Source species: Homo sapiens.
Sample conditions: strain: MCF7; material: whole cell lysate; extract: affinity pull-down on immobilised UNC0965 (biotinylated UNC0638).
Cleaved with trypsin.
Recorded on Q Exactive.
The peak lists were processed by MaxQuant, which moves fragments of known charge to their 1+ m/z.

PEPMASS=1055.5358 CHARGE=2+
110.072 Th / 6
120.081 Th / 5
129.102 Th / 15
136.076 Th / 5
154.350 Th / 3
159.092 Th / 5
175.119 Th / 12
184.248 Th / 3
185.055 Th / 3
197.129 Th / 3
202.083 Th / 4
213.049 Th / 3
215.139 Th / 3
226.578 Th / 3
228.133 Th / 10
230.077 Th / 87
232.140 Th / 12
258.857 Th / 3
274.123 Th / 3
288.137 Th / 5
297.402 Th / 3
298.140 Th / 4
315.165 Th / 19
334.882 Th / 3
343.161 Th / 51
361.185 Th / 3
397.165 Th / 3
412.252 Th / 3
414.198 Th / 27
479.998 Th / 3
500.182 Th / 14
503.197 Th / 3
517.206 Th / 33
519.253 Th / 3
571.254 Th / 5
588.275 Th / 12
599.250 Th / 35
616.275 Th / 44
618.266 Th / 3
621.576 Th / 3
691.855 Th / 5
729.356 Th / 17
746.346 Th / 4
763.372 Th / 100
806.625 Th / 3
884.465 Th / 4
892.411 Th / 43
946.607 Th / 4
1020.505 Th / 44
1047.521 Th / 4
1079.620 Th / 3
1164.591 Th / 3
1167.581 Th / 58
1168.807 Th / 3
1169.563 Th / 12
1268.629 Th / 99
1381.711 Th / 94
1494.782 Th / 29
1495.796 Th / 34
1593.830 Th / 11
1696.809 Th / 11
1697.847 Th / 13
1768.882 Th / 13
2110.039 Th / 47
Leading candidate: DNIACVILTFKEPFGTEGR (prob. 0.99)
PTMs: none; Theoretical neutral mass: 2109.0565 Da; Bond coverage: 15 of 18; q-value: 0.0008; Organism: Homo sapiens; Stretches of unproven order: D1-N2, P13-F14, G15-T16
Fragment annotation: 763.372 y7 | 1268.629 y11 | 1381.711 y12 | 230.077 b2 | 1167.581 y10 | 343.161 b3 | 616.275 b6 | 1020.505 y9 | 892.411 y8 | 599.250 b6-NH3 | 1495.796 y13 isotope | 517.206 b5 | 1494.782 y13 | 414.198 b4 | 315.165 a3 | 729.356 b7 | 500.182 b5-NH3 | 232.140 y2 | 175.119 y1 | 228.133 NI internal | 120.081 Imm-F | 288.137 IAC internal | 746.346 y7-NH3 | 884.465 y16++ | 202.083 a2 | 213.049 b2-NH3 | 197.129 LT-H2O internal | 397.165 b4-NH3 | 274.123 ACV internal | 519.253 y5 | 361.185 y3 | 215.139 LT internal